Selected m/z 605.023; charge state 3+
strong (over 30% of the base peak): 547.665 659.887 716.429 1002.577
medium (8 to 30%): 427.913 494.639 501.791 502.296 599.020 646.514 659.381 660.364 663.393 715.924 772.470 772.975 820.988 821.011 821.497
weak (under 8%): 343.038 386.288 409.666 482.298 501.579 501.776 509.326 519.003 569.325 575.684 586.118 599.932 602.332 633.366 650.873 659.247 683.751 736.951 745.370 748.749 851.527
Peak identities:
1002.577 y(8)
501.791 y(8) 2+
659.381 y(11) 2+
715.924 y(12) 2+
772.470 y(13) 2+
820.988 y(14) 2+
547.665 y(14) 3+
650.873 y(11)-NH3 2+
599.020 p-H2O 3+
659.887 y(11) 2+ M+1
821.497 y(14) 2+ M+1
Best candidate: ATPLLTTLPEKVRNFL - 90%
Monoisotopic mass: 1812.0509 Da
Intensity explained: 52%
Source protein: 3-hydroxyacyl-CoA dehydrogenase type-2 (Hsd17b10, O08756)
Location: 202-217
Taxon: Mus musculus
Measured neutral mass: 1812.047 Da
Stretches of unproven order: A1-T2, T6-L8, P9-L16

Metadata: The sample derives from Mus musculus. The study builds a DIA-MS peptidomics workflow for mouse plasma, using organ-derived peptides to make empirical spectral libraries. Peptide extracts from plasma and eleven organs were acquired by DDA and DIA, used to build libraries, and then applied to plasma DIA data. Recorded for this sample: material: liver; extract: endogenous peptide extract. No digest: the peptides were measured without adding a protease. Tandem mass spectra were obtained on timsTOF HT.